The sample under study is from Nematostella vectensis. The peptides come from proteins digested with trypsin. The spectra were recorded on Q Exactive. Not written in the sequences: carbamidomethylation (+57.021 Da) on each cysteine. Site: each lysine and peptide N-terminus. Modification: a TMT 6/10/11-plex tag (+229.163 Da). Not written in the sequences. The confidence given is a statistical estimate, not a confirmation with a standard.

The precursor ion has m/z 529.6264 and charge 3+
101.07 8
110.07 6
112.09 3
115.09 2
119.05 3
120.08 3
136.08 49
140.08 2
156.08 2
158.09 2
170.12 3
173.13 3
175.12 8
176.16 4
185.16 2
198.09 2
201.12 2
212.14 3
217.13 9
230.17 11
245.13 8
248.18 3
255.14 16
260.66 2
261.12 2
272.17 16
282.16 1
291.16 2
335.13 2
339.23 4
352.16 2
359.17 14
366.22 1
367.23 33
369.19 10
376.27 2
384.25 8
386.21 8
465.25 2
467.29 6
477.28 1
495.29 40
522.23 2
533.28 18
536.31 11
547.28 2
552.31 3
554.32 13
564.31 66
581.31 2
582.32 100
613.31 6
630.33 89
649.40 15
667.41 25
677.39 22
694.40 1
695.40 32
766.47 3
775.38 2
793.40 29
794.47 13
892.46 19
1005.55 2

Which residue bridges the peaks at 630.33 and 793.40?
The residue mass of tyrosine (Y) is 163.06, which matches the gap of 163.07.

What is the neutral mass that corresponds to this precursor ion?
1585.857 Da, which is the difference m/z − 1.00728 multiplied by 3.

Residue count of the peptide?
Peptide length = 11 residues.

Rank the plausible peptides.
1. HQSIVYPFNPR (prob. 0.99)

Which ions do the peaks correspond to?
{"582.32": "b3", "630.33": "y5", "564.31": "b3-H2O", "136.08": "imm(Y)", "495.29": "b2", "367.23": "b1", "695.40": "b4", "793.40": "y6", "667.41": "a4", "677.39": "b4-H2O", "892.46": "y7", "533.28": "y4", "255.14": "y2-NH3", "272.17": "y2", "359.17": "PFN internal", "554.32": "a3", "794.47": "b5", "230.17": "cleaved tag", "369.19": "y3-NH3", "217.13": "PF-CO internal", "245.13": "PF internal", "101.07": "imm(Q)", "386.21": "y3", "175.12": "y1", "467.29": "a2", "613.31": "y5-NH3", "110.07": "imm(H)", "339.23": "a1", "120.08": "imm(F)", "766.47": "a5", "173.13": "SI-CO internal", "112.09": "imm(R-NH3)", "522.23": "YPFN internal", "261.12": "YP internal", "158.09": "y1-NH3", "1005.55": "y8", "201.12": "SI internal", "477.28": "b2-H2O"}

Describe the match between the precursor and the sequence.
Computed m/z 529.6262, giving +0.4 ppm error.

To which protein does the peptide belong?
G-protein coupled receptors family 1 profile domain-containing protein (NEMVEDRAFT_v1g24914, A7S994), residues 67 to 77.

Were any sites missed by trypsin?
There are none.

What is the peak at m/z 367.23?
Peak at m/z 367.23, assigned b1: the first residue (H), charge 1+.